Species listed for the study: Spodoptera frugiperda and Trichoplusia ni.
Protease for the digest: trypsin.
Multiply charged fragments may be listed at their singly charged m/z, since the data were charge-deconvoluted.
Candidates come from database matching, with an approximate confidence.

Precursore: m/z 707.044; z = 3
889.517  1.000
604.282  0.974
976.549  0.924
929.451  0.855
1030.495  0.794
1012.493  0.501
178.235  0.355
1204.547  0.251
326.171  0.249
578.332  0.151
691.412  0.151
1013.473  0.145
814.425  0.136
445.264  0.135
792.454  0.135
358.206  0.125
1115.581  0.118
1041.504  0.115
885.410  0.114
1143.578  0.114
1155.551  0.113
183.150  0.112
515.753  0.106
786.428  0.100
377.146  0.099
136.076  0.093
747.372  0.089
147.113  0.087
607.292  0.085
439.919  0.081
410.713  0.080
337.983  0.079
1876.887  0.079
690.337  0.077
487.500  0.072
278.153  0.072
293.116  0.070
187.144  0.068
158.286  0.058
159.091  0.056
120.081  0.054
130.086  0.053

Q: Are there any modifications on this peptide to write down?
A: Nope.

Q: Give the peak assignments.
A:
| m/z | ion |
|---|---|
| 147.11 | y(1) +K |
| 578.33 | y(5) |
| 691.41 | y(6) +L |
| 792.45 | y(7) +T |
| 889.52 | y(8) +P |
| 445.26 | y(8)++ |
| 976.55 | y(9) +S |
| 604.28 | b(5) |
| 814.43 | b(7) +PI |
| 929.45 | b(8) +D |
| 1030.50 | b(9) +T |
| 515.75 | b(9)++ |
| 1143.58 | b(10) +I |
| 130.09 | y(1)-NH3 |
| 1012.49 | b(9)-H2O |
| 1013.47 | b(9)-NH3 |
| 607.29 | b(11)-NH3++ |
| 786.43 | a(7) |
| 1115.58 | a(10) |
| 326.17 | int(PID) |
| 120.08 | immonium F |

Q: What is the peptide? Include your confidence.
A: RFNGEPIDTISPTLGFNIK
How sure: very strong
Other possibilities: n/a

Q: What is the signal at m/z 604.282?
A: m/z 604.282 = b(5); the first 5 residues (RFNGE), charge 1+.

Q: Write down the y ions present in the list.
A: y1, y5, y6, y7, y8 and y9.

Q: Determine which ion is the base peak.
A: That's y(8) at m/z 889.517, in other words the last 8 residues (PTLGFNIK), charge 1+.

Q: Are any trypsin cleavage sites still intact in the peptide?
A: 1 found, after R1.